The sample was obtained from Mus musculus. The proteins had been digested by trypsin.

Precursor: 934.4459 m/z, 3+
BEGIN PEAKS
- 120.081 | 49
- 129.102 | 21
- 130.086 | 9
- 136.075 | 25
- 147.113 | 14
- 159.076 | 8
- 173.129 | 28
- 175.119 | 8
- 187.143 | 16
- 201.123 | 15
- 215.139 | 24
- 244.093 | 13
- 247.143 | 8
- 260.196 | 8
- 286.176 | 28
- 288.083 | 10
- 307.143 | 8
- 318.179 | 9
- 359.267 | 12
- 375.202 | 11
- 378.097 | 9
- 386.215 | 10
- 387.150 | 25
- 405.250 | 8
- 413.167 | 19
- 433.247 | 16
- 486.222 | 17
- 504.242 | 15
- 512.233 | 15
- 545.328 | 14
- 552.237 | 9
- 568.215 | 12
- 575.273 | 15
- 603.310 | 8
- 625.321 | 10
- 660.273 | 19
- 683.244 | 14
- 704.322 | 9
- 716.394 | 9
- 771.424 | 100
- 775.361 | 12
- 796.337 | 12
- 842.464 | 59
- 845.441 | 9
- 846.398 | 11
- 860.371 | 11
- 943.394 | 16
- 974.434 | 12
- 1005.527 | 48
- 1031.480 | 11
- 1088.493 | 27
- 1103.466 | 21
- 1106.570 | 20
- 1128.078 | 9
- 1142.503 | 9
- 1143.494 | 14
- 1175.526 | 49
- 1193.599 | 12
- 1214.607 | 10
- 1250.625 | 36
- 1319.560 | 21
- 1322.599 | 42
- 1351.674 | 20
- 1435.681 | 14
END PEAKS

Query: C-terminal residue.
Lysine [K].

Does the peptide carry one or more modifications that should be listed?
Yes: propionamide on C6.

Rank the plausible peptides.
- VDGDVC[Propionamide]SLNEFSITGSTYAPEGEVLK [90%]

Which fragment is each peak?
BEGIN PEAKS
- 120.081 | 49 immonium F
- 129.102 | 21 y1-H2O
- 130.086 | 9 y1-NH3
- 136.075 | 25 immonium Y
- 147.113 | 14 y1
- 159.076 | 8 int. TG
- 173.129 | 28 int. SL-CO
- 175.119 | 8 none
- 187.143 | 16 int. IT-CO
- 201.123 | 15 int. SL
- 215.139 | 24 int. IT
- 244.093 | 13 int. NE
- 247.143 | 8 none
- 260.196 | 8 y2
- 286.176 | 28 none
- 288.083 | 10 int. DGD
- 307.143 | 8 none
- 318.179 | 9 none
- 359.267 | 12 y3
- 375.202 | 11 none
- 378.097 | 9 none
- 386.215 | 10 y7++
- 387.150 | 25 b4
- 405.250 | 8 none
- 413.167 | 19 int. PEGE
- 433.247 | 16 none
- 486.222 | 17 b5
- 504.242 | 15 int. LNEF
- 512.233 | 15 int. PEGEV
- 545.328 | 14 y5
- 552.237 | 9 none
- 568.215 | 12 none
- 575.273 | 15 none
- 603.310 | 8 none
- 625.321 | 10 int. PEGEVL
- 660.273 | 19 b6
- 683.244 | 14 none
- 704.322 | 9 none
- 716.394 | 9 none
- 771.424 | 100 y7
- 775.361 | 12 none
- 796.337 | 12 none
- 842.464 | 59 y8
- 845.441 | 9 none
- 846.398 | 11 none
- 860.371 | 11 b8
- 943.394 | 16 none
- 974.434 | 12 b9
- 1005.527 | 48 y9
- 1031.480 | 11 none
- 1088.493 | 27 none
- 1103.466 | 21 b10
- 1106.570 | 20 y10
- 1128.078 | 9 none
- 1142.503 | 9 none
- 1143.494 | 14 none
- 1175.526 | 49 none
- 1193.599 | 12 y11
- 1214.607 | 10 none
- 1250.625 | 36 y12
- 1319.560 | 21 b12-H2O
- 1322.599 | 42 none
- 1351.674 | 20 y13
- 1435.681 | 14 none
END PEAKS

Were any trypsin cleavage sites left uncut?
No missed sites.

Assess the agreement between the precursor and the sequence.
With a calculated m/z of 934.4444, the error comes to +1.6 ppm.

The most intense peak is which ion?
At m/z 771.424: y7, corresponding to the last 7 residues (PEGEVLK), charge 1+.